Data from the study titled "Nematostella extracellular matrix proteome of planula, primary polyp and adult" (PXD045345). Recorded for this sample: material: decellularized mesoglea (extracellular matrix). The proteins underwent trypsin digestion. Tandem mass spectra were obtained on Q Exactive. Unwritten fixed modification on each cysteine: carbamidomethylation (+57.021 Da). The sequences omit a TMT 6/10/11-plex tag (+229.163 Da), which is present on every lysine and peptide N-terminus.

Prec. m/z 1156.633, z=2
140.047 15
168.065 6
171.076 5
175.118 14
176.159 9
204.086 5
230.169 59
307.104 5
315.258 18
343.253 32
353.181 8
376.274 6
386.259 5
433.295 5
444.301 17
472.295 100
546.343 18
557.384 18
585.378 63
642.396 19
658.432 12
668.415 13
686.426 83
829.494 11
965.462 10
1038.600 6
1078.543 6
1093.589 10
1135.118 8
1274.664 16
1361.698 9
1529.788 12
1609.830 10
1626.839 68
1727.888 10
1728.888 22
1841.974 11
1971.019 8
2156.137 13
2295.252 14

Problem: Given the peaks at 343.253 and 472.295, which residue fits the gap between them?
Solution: Gap: 129.042 | Match: glutamate (E) | Residue mass: 129.043

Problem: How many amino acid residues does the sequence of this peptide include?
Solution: The peptide is 21 residues long.

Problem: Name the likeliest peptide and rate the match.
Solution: LEITPPASPVLGGSSSVSQTR
Confidence: 99%

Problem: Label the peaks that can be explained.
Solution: y1 = 175.118, y10 = 965.462, y11 = 1078.543, y13 = 1274.664, y14 = 1361.698, y16 = 1529.788, y17 = 1626.839, y18 = 1727.888, b1 = 343.253, b2 = 472.295, b3 = 585.378, b4 = 686.426, b8 = 1038.600, b4-18 = 668.415, a1 = 315.258, a2 = 444.301, a3 = 557.384, a4 = 658.432, PPAS internal = 353.181, intact tag = 230.169

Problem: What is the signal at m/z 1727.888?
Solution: m/z 1727.888 is identified as y18, representing the last 18 residues (TPPASPVLGGSSSVSQTR), charge 1+.

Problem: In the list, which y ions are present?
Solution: y1, y10, y11, y13, y14, y16, y17 and y18.